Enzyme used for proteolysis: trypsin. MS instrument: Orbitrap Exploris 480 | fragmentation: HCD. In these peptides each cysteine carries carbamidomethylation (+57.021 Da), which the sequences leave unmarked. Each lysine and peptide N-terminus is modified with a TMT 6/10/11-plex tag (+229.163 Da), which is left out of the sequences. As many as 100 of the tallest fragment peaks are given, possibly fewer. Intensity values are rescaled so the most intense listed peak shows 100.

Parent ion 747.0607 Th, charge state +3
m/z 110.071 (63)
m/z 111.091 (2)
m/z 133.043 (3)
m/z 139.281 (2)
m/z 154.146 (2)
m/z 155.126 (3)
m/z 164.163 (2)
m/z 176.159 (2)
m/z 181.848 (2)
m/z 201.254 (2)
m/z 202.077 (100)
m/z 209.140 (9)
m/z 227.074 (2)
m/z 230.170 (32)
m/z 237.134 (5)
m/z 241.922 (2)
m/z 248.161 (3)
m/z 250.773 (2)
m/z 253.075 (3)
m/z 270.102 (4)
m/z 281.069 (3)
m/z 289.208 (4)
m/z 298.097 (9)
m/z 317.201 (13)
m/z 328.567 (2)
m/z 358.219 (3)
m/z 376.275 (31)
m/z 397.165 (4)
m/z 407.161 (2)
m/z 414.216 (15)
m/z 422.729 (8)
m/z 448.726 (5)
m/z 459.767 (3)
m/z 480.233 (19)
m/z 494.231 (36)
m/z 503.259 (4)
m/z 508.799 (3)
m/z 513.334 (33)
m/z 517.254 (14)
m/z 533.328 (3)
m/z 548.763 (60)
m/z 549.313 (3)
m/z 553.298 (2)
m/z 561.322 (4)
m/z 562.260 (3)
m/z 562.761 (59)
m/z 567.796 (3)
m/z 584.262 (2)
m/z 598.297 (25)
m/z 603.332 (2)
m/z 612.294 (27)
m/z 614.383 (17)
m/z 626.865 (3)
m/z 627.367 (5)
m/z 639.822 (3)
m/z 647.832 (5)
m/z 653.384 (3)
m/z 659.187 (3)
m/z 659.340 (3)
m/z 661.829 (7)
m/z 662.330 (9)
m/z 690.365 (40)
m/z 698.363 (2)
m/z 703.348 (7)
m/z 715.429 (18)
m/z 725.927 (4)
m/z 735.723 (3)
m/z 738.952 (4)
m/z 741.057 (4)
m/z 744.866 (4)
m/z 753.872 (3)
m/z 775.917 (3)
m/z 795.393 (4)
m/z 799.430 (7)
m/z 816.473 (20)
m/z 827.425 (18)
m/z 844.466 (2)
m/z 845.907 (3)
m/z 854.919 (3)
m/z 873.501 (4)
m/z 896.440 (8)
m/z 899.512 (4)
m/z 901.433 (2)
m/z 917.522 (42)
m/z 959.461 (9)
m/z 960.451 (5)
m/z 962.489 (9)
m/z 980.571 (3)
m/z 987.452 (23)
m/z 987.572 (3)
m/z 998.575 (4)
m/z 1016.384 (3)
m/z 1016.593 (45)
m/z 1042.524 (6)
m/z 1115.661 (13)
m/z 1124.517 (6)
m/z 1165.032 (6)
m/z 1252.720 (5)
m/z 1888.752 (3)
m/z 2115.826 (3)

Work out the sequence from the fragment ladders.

Taking the precursor at m/z 747.0607 with its charge of 3+, we get a neutral mass of 2238.160 Da.

y ladder (C-terminus first), start = water + proton (19.018):
y1 376.275: +357.257 = K(+229.16)
y2 513.334: +137.059 = H
y3 614.383: +101.049 = T
y4 715.429: +101.046 = T
y5 816.473: +101.044 = T
y6 917.522: +101.049 = T
y7 1016.593: +99.071 = V
y8 1115.661: +99.068 = V
y9 1252.720: +137.059 = H
From the last y ion up to MH+: 986.45 = residues not identified by this step

The b ladder begins at 1.007 (a proton) and is read from the N-terminus:
b1 317.201: +316.194 = S with the terminal +229.16
b3 561.322: +244.121 = maybe F + P, or L/I + M; order not shown
b4 690.365: +129.043 = E
b5 827.425: +137.060 = H
b6 987.452: +160.027 = C(+57.02)
b7 1124.517: +137.065 = H

Together the steps give S<244.121>EHCHVVTTTTHK, with each open stretch written as its mass.

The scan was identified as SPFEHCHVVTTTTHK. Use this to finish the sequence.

PF accounts for the 244.121 gap (calc. 244.121).
Calculated mass 2238.162 Da; observed 2238.160 Da.

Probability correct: 0.99
Labelled peaks: 110.07 immonium H, 133.04 immonium C(cam), 209.14 internal HV-CO, 230.17 intact tag, 237.13 internal HV, 270.10 internal HC-CO, 289.21 a1, 298.10 internal HC, 317.20 b1, 358.22 y4(2+), 376.28 y1, 397.17 internal CHV, 414.22 b5(2+), 494.23 b6(2+), 508.80 y7(2+), 513.33 y2, 533.33 a3, 561.32 b3, 562.76 b7(2+), 612.29 b8(2+), 614.38 y3, 626.87 y9(2+), 661.83 b9(2+), 662.33 b9(2+) iso1, 690.37 b4, 698.36 y10-NH3(2+), 703.35 b10-H2O(2+), 715.43 y4, 741.06 prec-H2O(3+), 753.87 b11-H2O(2+), 799.43 a5, 816.47 y5, 827.43 b5, 854.92 b13-H2O(2+), 899.51 y6-H2O, 917.52 y6, 959.46 a6, 987.45 b6, 998.58 y7-H2O, 1016.59 y7, 1115.66 y8, 1124.52 b7, 1252.72 y9